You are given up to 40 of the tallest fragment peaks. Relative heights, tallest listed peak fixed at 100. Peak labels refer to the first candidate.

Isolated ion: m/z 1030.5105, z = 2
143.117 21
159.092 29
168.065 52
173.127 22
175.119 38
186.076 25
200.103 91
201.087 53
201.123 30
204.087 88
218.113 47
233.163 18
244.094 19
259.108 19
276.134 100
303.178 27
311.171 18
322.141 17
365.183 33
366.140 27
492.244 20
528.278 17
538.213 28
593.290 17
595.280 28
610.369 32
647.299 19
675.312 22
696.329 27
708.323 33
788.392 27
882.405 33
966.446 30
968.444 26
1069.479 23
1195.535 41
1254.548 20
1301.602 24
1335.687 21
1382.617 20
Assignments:
218.113: y2 +QA
365.183: y3 +F
492.244: b5
593.290: b6 +T
708.323: b7 +D
968.444: b9 +PY
1069.479: b10 +T
1254.548: b12 +GQ
1382.617: b13 +Q
200.103: y2-H2O
201.087: y2-NH3
311.171: b4-H2O
143.117: a2
322.141: TGY internal
675.312: PYTGQQ internal
Putative peptide: AVTGYTDPYTGQQISLFQA
Match probability: 90%
Modified residues: none | Elemental formula: C93H138N22O31 | Theoretical neutral mass: 2058.9898 Da | Error: +8.1 ppm | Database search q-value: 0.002 | Species: Bos taurus | Specificity: one end was not made by the enzyme | Residues whose order the peaks leave open: A1-Y5, P8-Y9, G11-Q12, I14-L16, Q18-A19

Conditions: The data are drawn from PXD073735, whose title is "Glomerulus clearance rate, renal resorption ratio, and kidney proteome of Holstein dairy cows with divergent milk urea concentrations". Material from Bos taurus was analysed. The sample: strain: German Holstein; material: kidney cortex and medulla; medium: total mixed ration, 15% crude protein. Protein cleavage by trypsin. Acquisition instrument: Q Exactive HF.